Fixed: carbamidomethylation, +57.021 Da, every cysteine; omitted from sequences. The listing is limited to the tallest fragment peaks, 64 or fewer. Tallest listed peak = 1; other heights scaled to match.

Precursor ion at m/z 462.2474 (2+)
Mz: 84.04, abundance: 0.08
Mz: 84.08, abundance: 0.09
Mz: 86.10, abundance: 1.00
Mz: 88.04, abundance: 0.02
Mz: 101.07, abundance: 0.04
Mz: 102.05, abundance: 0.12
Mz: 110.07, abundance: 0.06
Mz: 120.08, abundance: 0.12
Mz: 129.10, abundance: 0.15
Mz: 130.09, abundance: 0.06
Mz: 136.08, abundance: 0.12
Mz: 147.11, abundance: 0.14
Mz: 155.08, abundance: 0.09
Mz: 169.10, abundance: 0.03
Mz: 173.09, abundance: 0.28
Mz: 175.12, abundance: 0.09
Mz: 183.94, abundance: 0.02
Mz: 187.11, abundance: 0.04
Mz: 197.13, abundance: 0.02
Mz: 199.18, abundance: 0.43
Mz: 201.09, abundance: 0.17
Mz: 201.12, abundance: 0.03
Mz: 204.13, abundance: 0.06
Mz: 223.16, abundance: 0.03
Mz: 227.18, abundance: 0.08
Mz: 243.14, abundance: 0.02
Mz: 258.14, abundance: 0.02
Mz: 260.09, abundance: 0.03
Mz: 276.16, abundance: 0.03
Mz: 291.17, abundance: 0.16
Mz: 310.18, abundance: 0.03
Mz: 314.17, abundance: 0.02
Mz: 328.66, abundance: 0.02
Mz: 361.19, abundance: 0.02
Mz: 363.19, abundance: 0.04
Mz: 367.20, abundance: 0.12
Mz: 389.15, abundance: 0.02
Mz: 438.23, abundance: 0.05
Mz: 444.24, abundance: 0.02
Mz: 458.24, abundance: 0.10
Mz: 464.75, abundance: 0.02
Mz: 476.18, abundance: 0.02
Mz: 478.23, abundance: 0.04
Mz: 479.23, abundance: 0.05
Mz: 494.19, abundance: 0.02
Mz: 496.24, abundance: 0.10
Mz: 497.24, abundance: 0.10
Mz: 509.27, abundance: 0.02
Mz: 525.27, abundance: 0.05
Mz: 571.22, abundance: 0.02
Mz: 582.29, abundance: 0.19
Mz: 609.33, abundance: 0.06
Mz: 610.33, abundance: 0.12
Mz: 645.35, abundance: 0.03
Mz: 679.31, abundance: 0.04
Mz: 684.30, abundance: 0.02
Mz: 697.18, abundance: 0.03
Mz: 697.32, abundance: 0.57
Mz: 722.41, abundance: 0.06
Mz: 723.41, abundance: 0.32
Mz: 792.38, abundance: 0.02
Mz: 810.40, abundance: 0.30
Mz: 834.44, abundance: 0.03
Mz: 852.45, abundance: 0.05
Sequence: ILDGSFSGK (firm)
PTMs: none; Chemical formula: C41H66N10O14; Theoretical neutral mass: 922.4760 Da; Precursor mass error: +4.6 ppm; Share of listed intensity explained: 56%; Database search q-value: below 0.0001; From protein: Brix domain-containing protein (TGME49_222000, S8GJK5); Neutral mass: 922.480 Da; Residues whose order the peaks leave open: none
Annotated peaks: 84.08 (immonium K-NH3), 86.10 (immonium L/I), 88.04 (immonium D), 120.08 (immonium F), 129.10 (y1-H2O), 130.09 (y1-NH3), 147.11 (y1), 187.11 (y2-NH3), 199.18 (a2), 204.13 (y2), 227.18 (b2), 260.09 (int(DGS)), 291.17 (y3), 438.23 (y4), 525.27 (y5), 582.29 (y6), 679.31 (y7-H2O), 697.32 (y7), 810.40 (y8)
Likely interfering peptide: AELIEGYK/2 at m/z 461.75, with 201.09 (b2), 310.18 (y2), 314.17 (b3), 367.20 (y3), 496.24 (y4), 609.33 (y5), 722.41 (y6)

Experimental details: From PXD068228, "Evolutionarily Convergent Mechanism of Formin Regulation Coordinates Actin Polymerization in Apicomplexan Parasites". This sample is of Toxoplasma gondii ME49 origin. Conditions of this sample: strain: ME49; extract: in-gel tryptic digest. Proteins were subjected to digestion with trypsin. Mass spectrometer: Orbitrap Eclipse.